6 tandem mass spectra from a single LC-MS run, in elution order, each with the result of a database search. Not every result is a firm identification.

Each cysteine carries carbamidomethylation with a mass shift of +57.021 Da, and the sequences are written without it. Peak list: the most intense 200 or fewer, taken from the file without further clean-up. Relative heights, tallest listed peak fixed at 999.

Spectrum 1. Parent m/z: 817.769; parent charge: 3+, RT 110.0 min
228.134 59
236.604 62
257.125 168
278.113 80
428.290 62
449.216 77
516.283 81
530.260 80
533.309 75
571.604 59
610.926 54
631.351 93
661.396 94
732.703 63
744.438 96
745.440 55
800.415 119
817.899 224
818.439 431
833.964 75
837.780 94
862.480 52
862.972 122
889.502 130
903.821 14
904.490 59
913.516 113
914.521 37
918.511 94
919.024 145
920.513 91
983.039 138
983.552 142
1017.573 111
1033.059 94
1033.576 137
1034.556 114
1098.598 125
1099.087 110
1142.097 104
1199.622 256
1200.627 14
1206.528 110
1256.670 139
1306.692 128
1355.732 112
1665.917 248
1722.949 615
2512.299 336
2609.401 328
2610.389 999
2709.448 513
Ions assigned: 257.13 [b3] | 913.52 [y8] | 914.52 [y8 13C] | 918.51 [y18^2] | 983.04 [y19^2] | 1256.67 [y11] | 1665.92 [y16] | 1722.95 [y17]
Possible sequences:
#1 GQAMVEIGPGLAALTEPVGERLDK [90%]
Looks chimeric with: LGYNLVVLDSQNNPAKELANVQDLTVRGTK, 4+, precursor 818.19. Ions: 661.40 [y6] | 1017.57 [y9] | 2610.39 [y24] | 2709.45 [y25]

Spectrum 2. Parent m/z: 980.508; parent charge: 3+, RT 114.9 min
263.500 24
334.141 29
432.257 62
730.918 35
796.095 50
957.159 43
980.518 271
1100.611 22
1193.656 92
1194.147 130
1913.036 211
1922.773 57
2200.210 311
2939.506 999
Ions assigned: 334.14 [b3] | 432.26 [y4] | 730.92 [y13^2] | 1100.61 [y20^2] | 1193.66 [y21^2] | 1194.15 [y21^2 13C] | 2200.21 [y20] | 2939.51 [p]
Possible sequences:
#1 AFDGYWGTKPQIDRLVFSITPDASVR [60%]
#2 other [40%]

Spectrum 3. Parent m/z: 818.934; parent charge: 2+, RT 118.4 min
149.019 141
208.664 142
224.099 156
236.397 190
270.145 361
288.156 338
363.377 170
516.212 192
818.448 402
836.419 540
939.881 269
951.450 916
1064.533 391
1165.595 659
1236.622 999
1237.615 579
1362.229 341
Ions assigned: 270.15 [b3-H2O] | 288.16 [b3] | 836.42 [y6] | 951.45 [y7] | 1064.53 [y8] | 1165.60 [y9] | 1236.62 [y10] | 1237.62 [y10 13C]
Possible sequences:
#1 SSLLATLDYLEQQR [90%]

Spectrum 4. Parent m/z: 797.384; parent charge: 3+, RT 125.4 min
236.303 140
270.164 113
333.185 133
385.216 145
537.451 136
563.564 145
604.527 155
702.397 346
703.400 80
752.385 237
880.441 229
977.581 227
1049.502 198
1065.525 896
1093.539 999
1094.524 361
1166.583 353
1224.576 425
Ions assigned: 385.22 [b3] | 702.40 [b6] | 703.40 [b6 13C] | 752.39 [y6] | 880.44 [y7] | 1065.53 [y9] | 1093.54 [b9] | 1166.58 [y10] | 1224.58 [b10]
Possible sequences:
#1 DLRGLFEFDMTGQQLDDYVK [90%]

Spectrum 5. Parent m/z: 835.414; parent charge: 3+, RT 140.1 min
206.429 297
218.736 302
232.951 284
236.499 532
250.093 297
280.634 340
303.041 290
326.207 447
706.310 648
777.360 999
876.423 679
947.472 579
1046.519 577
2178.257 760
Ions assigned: 706.31 [y6] | 777.36 [y7] | 876.42 [y8] | 947.47 [y9] | 1046.52 [y10]
Possible sequences:
#1 ASGANSILTELSNEAVAVAMDDAVR [60%]
#2 other [40%]

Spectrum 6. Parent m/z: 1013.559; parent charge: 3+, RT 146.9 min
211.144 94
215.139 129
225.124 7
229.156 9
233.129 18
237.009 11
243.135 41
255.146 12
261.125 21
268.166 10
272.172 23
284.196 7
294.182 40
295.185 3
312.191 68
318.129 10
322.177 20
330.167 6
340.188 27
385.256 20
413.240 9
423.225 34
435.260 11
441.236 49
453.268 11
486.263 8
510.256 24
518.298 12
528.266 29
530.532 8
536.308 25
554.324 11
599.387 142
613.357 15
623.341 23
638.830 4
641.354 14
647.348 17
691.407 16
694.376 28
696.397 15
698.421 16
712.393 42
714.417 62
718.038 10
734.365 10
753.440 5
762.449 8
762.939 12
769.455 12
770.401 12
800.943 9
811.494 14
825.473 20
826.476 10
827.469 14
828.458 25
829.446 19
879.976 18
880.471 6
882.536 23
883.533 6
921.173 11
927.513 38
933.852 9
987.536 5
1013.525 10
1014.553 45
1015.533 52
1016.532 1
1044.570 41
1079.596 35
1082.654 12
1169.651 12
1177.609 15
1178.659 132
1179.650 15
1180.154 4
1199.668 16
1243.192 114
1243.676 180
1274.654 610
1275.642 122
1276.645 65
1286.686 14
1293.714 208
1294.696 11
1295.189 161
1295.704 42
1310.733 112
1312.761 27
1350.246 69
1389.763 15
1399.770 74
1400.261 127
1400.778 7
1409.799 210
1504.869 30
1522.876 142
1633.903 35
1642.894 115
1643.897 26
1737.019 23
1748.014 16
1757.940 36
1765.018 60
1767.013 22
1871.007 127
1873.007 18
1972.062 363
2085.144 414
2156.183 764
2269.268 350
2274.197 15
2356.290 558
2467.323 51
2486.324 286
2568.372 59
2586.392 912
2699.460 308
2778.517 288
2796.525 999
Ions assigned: 211.14 [LP internal] | 215.14 [a2] | 225.12 [b2-H2O] | 233.13 [PY-CO internal] | 243.14 [b2] | 255.15 [y2-NH3] | 261.13 [PY internal] | 272.17 [y2] | 312.19 [a3] | 318.13 [TES internal] | 322.18 [b3-H2O] | 330.17 [ESL internal] | 340.19 [b3] | 385.26 [y3] | 435.26 [b4-H2O] | 441.24 [PLTE internal] | 453.27 [b4] | 528.27 [PLTES internal] | 536.31 [b5-H2O] | 554.32 [b5] | 599.39 [y5] | 641.35 [PLTESL internal] | 694.38 [y11^2] | 696.40 [y6-H2O] | 714.42 [y6] | 770.40 [b7] | 828.46 [y7] | 927.51 [y15-NH3^2] | 1169.65 [y20-H2O^2] | 1177.61 [y9] | 1178.66 [y20^2] | 1243.19 [y21^2] | 1274.65 [y10] | 1293.71 [y22^2] | 1350.25 [y23^2] | 1389.76 [y24-H2O^2] | 1633.90 [b15-H2O] | 1642.89 [y13] | 1643.90 [y13 13C] | 1737.02 [a16] | 1748.01 [b16-NH3] | 1757.94 [y14] | 1765.02 [b16] | 1871.01 [y15] | 1972.06 [y16] | 2085.14 [y17] | 2156.18 [y18] | 2269.27 [y19] | 2356.29 [y20] | 2467.32 [y21-H2O] | 2568.37 [y22-H2O] | 2586.39 [y22] | 2699.46 [y23] | 2778.52 [y24-H2O] | 2796.53 [y24]
Possible sequences:
#1 ELPLTESLALTIDRVIPYWNDTILPR [99%]

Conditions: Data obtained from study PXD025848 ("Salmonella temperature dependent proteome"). The origin of the sample is Salmonella enterica subsp. enterica serovar Typhimurium str. 14028S. Conditions of this sample: strain: 14028s (NCTC 12023); genotype: wild type; material: whole cell lysate; treatment: growth temperature 20 °C; medium: LB medium. Digested with trypsin. The mass spectrometer was Q Exactive.